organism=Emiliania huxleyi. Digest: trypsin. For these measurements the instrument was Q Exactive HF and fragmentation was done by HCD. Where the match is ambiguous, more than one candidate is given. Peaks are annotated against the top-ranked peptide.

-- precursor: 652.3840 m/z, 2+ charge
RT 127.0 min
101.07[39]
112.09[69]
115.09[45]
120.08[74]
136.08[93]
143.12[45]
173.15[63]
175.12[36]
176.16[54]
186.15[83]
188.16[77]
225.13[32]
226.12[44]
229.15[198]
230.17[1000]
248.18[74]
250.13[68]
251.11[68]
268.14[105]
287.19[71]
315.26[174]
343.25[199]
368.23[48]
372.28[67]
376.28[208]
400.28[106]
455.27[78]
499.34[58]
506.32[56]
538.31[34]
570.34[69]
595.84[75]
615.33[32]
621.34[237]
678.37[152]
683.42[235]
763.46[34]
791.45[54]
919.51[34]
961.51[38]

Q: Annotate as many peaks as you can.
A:
- 229.15: y2
- 683.42: y6
- 961.51: y8
- 343.25: b1
- 506.32: b2
- 621.34: b3
- 678.37: b4
- 791.45: b5
- 919.51: b6
- 538.31: b7(2+)
- 368.23: y3-NH3
- 315.26: a1
- 763.46: a5
- 455.27: int(GIQR)
- 101.07: immonium Q
- 112.09: immonium R-NH3
- 136.08: immonium Y
- 230.17: intact tag

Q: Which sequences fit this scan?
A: [+229.1629]-IYDGIQRPL (very strong)

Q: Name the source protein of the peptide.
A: H(+)-transporting two-sector ATPase (ATPVA, R1FNW2), residues 88 to 96 (not unique: other genes encoding it, 1).